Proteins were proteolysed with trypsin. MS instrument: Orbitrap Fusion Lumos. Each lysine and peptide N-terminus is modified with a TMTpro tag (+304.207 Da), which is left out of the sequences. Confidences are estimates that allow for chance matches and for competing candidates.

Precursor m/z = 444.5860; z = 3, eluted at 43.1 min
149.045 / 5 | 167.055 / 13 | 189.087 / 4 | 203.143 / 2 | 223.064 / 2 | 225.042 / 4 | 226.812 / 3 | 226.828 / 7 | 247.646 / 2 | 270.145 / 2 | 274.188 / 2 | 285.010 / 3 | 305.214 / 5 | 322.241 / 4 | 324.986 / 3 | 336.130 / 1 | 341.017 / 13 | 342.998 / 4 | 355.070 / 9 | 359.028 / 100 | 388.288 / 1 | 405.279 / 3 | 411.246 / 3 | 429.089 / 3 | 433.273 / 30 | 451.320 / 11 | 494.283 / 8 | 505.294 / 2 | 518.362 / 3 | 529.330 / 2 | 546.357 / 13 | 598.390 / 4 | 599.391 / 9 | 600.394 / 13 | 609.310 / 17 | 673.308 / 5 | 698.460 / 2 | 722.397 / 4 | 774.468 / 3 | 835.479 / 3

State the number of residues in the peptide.
Length: 8 residues.

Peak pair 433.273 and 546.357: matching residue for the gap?
For a gap of 113.084, the match is leucine or isoleucine (L/I), with residue mass 113.084.

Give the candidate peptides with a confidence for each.
QLIDM[Oxidation]HVR
Match confidence: 0.99

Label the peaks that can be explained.
y2 +VR: 274.188
y3 +H: 411.246
y5 +DM[Oxidation]: 673.308
b1 +Q: 433.273
b2 +L: 546.357
b4 +ID: 774.468
y4-CH4SO: 494.283
y5-CH4SO: 609.310
y6-CH4SO: 722.397
y7-CH4SO: 835.479
b2-NH3: 529.330
a1: 405.279
a2: 518.362
whole tag: 305.214

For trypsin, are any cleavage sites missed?
The peptide contains none.

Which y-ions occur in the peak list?
y2, y3 and y5.

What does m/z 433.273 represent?
m/z 433.273 is labelled b1, which refers to the first residue (Q), charge 1+.